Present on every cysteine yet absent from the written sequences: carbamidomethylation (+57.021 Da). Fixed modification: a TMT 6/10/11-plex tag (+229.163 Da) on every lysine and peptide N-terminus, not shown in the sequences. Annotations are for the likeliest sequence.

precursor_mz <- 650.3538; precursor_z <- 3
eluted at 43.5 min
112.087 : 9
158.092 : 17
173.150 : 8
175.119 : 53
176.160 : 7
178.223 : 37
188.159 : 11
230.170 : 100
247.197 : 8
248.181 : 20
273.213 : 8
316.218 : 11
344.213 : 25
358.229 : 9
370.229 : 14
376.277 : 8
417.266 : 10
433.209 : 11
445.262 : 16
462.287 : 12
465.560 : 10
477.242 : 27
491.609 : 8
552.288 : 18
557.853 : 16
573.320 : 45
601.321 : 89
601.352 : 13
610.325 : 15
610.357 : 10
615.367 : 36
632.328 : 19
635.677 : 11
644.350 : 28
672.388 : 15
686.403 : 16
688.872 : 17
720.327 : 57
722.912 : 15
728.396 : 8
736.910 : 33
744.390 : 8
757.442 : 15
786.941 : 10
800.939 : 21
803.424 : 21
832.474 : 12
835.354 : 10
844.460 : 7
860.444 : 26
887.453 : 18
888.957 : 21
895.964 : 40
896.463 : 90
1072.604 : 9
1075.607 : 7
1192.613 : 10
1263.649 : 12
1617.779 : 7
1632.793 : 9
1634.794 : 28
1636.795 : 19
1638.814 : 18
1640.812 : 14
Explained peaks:
- cleaved tag, 230.17
- y6+, 720.33
- y1+, 175.12
- b3+, 573.32
- b7++, 615.37
- b9++, 736.91
- precursor-H2O+++, 644.35
- y4+, 477.24
- b1+, 344.21
- b10++, 800.94
- y12++, 803.42
- y9++, 632.33
- y1-NH3+, 158.09
- y10++, 688.87
- b4+, 686.40
- b6++, 557.85
- b2+, 445.26
- b8++, 672.39
- b5+, 757.44
- y9+, 1263.65
- a1+, 316.22
- a2+, 417.27
- y8+, 1192.61
- y7+, 835.35
- R-NH3 immonium, 112.09
- b9-NH3++, 728.40
- y11-NH3++, 744.39
- b11++, 844.46
Candidate peptides:
- NTQIAKDNEQSSR (0.99)
Elemental formula: C74[13C]8H139N23[15N]2O29
Theoretical neutral mass: 1948.0380 Da
Error: +0.8 ppm
Bond coverage: 12 of 12
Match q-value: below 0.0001
Protein's organism: Mus musculus
Neutral mass: 1948.040 Da
Order taken from the database: none

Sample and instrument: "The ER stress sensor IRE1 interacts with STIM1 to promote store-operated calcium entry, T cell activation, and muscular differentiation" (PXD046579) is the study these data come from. The sample originates from Mus musculus. Digestion enzyme: trypsin. The mass spectrometer used was Orbitrap Fusion Lumos, with HCD as the fragmentation method.